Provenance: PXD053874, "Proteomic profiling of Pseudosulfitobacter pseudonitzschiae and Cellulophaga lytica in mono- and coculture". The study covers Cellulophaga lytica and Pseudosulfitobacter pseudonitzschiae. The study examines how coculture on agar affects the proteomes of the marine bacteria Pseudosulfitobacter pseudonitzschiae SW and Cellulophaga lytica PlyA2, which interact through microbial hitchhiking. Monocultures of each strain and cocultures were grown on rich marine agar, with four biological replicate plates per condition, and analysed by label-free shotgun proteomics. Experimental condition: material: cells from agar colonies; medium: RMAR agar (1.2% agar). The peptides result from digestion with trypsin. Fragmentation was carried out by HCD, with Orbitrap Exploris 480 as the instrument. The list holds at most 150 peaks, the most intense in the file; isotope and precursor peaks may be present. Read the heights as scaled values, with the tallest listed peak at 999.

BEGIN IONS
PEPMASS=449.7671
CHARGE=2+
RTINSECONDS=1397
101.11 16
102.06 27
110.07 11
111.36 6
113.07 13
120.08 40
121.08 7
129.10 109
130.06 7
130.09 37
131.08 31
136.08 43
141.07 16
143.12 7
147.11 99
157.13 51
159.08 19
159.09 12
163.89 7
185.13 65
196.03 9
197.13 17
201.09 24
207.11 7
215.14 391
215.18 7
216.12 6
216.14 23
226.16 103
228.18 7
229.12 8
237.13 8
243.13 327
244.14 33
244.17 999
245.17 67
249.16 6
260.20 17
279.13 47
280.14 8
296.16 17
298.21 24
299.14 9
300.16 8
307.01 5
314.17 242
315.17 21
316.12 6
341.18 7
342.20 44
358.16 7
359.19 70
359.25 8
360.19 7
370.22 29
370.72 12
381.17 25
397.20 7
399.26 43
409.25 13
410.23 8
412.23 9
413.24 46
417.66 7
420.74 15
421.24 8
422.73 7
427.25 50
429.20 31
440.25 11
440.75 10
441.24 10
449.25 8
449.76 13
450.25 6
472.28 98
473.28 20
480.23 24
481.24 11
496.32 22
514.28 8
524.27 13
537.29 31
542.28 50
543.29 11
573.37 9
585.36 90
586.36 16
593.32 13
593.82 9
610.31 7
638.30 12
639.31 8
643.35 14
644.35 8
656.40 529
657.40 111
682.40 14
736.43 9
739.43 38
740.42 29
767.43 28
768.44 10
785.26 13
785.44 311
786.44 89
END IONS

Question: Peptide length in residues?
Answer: Number of residues: 8.

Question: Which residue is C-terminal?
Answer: Lysine (K).

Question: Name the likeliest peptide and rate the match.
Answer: IEAILDPK (0.99)

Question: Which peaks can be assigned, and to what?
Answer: 147.11 -> y1; 244.17 -> y2; 359.19 -> y3; 472.28 -> y4; 585.36 -> y5; 656.40 -> y6; 785.44 -> y7; 243.13 -> b2; 314.17 -> b3; 427.25 -> b4; 129.10 -> y1-18; 130.09 -> y1-17; 226.16 -> y2-18; 341.18 -> y3-18; 767.43 -> y7-18; 296.16 -> b3-18; 409.25 -> b4-18; 215.14 -> a2; 399.26 -> a4; 157.13 -> internal AI-28; 185.13 -> internal AI; 201.09 -> internal EA; 229.12 -> internal LD; 298.21 -> internal AIL; 342.20 -> internal ILD; 413.24 -> internal AILD; 101.11 -> immonium K; 102.06 -> immonium E; 216.14 -> a2 13C; 245.17 -> y2 13C; 315.17 -> b3 13C; 473.28 -> y4 13C; 586.36 -> y5 13C; 657.40 -> y6 13C; 768.44 -> y7-18 13C; 786.44 -> y7 13C

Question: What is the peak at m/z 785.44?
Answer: m/z 785.44, ion y7, the last 7 residues (EAILDPK), charge 1+.

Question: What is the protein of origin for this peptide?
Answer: Zinc-dependent metalloprotease (Celly_0681, F0RBB3, Cellulophaga lytica), residues 819 to 826.

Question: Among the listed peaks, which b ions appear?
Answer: b2, b3 and b4.